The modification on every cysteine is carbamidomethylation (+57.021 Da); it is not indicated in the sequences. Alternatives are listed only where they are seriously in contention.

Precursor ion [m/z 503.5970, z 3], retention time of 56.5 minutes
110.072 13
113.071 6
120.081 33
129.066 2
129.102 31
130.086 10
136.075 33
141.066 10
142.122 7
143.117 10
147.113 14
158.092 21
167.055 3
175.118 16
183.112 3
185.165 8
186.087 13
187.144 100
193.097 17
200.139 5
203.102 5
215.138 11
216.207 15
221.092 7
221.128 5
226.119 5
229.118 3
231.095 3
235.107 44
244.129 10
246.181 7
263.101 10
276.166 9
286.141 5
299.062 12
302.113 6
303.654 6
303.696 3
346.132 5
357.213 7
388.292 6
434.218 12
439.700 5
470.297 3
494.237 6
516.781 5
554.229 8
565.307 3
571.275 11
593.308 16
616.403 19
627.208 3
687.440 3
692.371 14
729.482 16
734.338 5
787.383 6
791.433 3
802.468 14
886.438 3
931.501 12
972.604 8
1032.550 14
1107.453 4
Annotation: 147.113 = y1 +K, 246.181 = y2 +V, 687.440 = y6, 802.468 = y7 +D, 931.501 = y8 +E, 1032.550 = y9 +T, 516.781 = y9 2+, 215.138 = b2 +TI, 129.102 = y1-H2O, 130.086 = y1-NH3, 187.144 = a2, 120.081 = imm(F)
Rank 1: TIDFTEDEAKIVK - 90%
Matched intensity: 35% | Cleavages seen: 7 of 12 | Measured neutral mass: 1507.769 Da
Apparently also in the isolation window: HGIEGVVVIGGDGSYHGAMR (4+), giving 175.118 = y1, 434.218 = y4, 494.237 = b5, 571.275 = y5, 692.371 = b7, 734.338 = y6

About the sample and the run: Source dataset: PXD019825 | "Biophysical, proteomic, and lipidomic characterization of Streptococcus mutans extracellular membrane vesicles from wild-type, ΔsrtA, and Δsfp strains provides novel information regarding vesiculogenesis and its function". Species of origin: Streptococcus mutans serotype C. Experimental condition: material: cytoplasmic membrane; medium: Terleckyj defined medium; genotype: wild type. Digestion protease: trypsin. Measured on Q Exactive HF.